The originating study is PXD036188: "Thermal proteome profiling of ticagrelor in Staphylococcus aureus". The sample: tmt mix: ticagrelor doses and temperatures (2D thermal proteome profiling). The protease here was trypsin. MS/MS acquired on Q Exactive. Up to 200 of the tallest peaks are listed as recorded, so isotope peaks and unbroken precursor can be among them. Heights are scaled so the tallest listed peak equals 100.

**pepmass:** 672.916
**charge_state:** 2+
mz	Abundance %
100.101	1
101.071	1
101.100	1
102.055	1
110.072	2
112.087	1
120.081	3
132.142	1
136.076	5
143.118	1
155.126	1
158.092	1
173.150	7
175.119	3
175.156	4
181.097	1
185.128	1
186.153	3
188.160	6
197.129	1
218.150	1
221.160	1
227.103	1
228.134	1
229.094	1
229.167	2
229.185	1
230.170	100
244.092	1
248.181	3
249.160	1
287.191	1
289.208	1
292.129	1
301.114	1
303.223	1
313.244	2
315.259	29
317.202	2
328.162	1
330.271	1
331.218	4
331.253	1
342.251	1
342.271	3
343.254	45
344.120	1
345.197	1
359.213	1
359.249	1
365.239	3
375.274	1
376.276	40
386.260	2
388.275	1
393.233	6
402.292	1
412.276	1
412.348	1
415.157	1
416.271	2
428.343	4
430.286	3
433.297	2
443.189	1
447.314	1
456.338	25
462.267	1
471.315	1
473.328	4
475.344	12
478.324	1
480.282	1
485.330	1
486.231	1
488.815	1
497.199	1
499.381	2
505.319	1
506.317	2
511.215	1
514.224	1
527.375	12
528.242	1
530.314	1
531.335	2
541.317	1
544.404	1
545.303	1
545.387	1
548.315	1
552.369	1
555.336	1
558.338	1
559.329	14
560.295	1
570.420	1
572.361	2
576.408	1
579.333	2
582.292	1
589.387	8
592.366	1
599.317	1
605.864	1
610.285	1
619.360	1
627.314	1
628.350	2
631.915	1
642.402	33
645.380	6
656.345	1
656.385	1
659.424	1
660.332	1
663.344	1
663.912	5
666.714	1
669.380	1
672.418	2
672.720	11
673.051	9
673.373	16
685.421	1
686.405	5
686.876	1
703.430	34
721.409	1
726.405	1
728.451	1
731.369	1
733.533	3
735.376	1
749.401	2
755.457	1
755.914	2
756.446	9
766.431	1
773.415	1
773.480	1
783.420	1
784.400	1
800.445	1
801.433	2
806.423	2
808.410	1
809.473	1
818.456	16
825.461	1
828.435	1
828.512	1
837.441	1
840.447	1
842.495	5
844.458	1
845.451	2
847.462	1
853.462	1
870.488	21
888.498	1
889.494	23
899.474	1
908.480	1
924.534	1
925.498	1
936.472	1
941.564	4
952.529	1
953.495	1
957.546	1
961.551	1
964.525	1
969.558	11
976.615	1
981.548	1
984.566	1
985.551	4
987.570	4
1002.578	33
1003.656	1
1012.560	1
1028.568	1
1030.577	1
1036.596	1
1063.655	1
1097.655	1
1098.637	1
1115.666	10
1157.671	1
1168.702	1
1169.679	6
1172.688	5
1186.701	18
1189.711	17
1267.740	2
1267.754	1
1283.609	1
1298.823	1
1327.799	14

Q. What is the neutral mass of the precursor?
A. 1343.817 Da, found by subtracting 1.00728 from the m/z and multiplying the difference by 2.

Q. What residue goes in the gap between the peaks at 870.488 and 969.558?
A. Gap: 99.070 | Match: valine (V) | Residue mass: 99.068

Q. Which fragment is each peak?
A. 376.28 = y1 +K[+229.1629] | 475.34 = y2 +V | 589.39 = y3 +N | 703.43 = y4 +N | 818.46 = y5 +D | 889.49 = y6 +A | 1002.58 = y7 +L | 343.25 = b1 +[+229.1629]-I | 456.34 = b2 +L | 527.38 = b3 +A | 642.40 = b4 +D | 756.45 = b5 +N | 870.49 = b6 +N | 969.56 = b7 +V | 359.25 = y1-NH3 | 572.36 = y3-NH3 | 685.42 = y4-H2O | 686.41 = y4-NH3 | 800.45 = y5-H2O | 801.43 = y5-NH3 | 984.57 = y7-H2O | 985.55 = y7-NH3 | 853.46 = b6-NH3 | 952.53 = b7-NH3 | 315.26 = a1 | 428.34 = a2 | 499.38 = a3 | 728.45 = a5 | 842.50 = a6 | 941.56 = a7 | 663.91 = precursor-H2O++ | 185.13 = internal-LA | 229.09 = internal-NN | 301.11 = internal-ADN | 328.16 = internal-NNV | 344.12 = internal-DNN | 415.16 = internal-ADNN | 443.19 = internal-DNNV | 230.17 = intact tag

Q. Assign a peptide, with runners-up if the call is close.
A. [+229.1629]-ILADNNVK[+229.1629]
Match confidence: confident

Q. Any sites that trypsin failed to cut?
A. No.

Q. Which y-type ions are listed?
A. y1, y2, y3, y4, y5, y6 and y7.

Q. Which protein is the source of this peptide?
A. Mannitol-1-phosphate 5-dehydrogenase (mtlD, P63955), residues 19 to 26.